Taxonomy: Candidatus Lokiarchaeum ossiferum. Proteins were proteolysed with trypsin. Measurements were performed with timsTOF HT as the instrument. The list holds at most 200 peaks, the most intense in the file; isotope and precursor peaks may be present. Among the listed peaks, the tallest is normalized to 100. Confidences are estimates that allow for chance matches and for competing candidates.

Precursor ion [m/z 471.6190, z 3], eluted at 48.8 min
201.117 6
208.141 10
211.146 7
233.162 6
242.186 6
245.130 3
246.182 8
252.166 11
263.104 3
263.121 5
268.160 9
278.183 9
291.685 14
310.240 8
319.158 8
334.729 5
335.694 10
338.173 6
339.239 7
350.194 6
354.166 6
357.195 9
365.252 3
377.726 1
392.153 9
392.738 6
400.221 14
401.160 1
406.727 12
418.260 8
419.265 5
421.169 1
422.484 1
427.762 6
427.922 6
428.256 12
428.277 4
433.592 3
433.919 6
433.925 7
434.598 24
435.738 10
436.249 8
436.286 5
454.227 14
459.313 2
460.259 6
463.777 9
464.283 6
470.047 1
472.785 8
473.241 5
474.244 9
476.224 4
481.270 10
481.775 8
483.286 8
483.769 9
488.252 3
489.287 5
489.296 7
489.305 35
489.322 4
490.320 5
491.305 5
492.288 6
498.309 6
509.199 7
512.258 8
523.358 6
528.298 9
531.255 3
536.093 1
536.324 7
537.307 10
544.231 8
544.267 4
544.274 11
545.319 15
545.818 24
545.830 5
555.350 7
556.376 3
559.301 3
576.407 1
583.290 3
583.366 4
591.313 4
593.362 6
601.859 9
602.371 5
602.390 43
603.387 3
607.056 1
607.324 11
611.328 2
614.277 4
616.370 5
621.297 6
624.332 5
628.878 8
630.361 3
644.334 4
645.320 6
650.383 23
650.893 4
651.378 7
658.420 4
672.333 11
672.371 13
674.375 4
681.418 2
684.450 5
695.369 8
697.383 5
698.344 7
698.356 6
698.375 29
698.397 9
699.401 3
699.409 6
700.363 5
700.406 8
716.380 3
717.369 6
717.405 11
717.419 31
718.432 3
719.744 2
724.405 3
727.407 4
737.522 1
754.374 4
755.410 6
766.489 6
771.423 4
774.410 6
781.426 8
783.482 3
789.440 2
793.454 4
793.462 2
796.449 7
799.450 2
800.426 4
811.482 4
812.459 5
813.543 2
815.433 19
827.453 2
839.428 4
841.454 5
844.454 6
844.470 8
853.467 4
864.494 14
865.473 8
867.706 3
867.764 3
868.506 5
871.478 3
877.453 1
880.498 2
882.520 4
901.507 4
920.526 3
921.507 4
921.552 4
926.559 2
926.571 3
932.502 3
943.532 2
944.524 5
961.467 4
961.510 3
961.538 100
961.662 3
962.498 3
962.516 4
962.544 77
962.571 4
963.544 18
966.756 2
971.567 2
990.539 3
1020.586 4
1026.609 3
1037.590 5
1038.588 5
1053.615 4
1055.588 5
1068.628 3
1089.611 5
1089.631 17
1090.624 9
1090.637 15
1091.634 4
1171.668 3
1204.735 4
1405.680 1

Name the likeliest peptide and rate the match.
LPIKPFDLATAVK - high, 99%

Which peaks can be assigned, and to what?
961.538 -> y9; 602.390 -> y6; 489.305 -> y5; 717.419 -> y7; 650.383 -> y12++; 1089.631 -> y10; 545.319 -> y10++; 1090.637 -> y10 M+1; 864.494 -> y8; 481.270 -> y9++; 601.859 -> y11++; 246.182 -> y2; 481.775 -> y9++ M+1; 418.260 -> y4; 489.296 -> b9-H2O++; 211.146 -> b2; 536.324 -> y10-H2O++; 339.239 -> internal-PIK; 498.309 -> b9++; 593.362 -> y11-NH3++; 699.409 -> y7-H2O; 473.241 -> internal-PFDL; 944.524 -> y9-NH3; 583.366 -> internal-PIKPF; 811.482 -> b7; 1091.634 -> y10 M+2; 783.482 -> a7; 488.252 -> internal-KPFD; 793.462 -> b7-H2O; 943.532 -> y9-H2O

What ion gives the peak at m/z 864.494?
That peak, m/z 864.494, is y8: the last 8 residues (FDLATAVK), charge 1+.

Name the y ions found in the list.
y2, y4, y5, y6, y7, y8, y9, y10, y11 and y12.